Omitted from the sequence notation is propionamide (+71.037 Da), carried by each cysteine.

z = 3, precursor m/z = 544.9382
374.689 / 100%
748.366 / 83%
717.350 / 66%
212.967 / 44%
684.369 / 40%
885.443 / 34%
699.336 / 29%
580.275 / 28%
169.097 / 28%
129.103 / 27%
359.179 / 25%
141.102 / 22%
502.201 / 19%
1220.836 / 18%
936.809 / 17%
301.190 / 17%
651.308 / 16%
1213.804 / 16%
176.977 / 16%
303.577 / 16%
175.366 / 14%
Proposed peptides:
  KTAQSNSPAPASAM(+15.99)AGK, 90%
Mass error: -0.6 ppm
Matched intensity: 76%
Bond coverage: 5 of 16
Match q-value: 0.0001
Source protein: Vesicle-associated membrane protein-associated protein B (VAPB, A2VDZ9)
Precursor neutral mass: 1631.793 Da
Order not fixed by the main ion series: K1-A3, Q4-S7, P8-A9, S12-K17
Explained peaks:
ion	m/z
y1-H2O	129.10
int(PA-CO)	141.10
int(PA)	169.10
b3	301.19
b7^2	359.18
y8^2	374.69
y6	580.28
y7	651.31
y8-CH4SO	684.37
b7-H2O	699.34
b7	717.35
y8	748.37
b9	885.44

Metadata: The sample is from Bos taurus. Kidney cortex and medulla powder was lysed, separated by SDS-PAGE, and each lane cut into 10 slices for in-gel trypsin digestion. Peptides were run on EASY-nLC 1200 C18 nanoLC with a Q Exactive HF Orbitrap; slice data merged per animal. Sample details: strain: German Holstein; material: kidney cortex and medulla; medium: total mixed ration, 15% crude protein. Digested with trypsin. The instrument was Q Exactive HF.